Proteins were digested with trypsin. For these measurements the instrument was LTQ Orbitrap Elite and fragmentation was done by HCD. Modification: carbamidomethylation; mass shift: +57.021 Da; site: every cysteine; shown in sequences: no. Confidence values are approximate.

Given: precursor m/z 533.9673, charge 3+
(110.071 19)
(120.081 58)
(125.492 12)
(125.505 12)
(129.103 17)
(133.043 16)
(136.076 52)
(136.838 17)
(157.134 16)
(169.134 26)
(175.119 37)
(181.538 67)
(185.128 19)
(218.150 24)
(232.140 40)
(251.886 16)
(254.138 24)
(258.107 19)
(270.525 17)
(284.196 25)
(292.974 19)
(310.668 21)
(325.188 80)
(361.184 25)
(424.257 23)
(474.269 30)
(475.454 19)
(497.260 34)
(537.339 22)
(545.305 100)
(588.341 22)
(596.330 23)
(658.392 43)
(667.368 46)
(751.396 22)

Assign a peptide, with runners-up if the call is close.
* LGILGLCNTLAIEGR: 99%

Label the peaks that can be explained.
545.31  y5
658.39  y6
232.14  y2
175.12  y1
474.27  y4
361.18  y3
284.20  b3
133.04  C(cam) immonium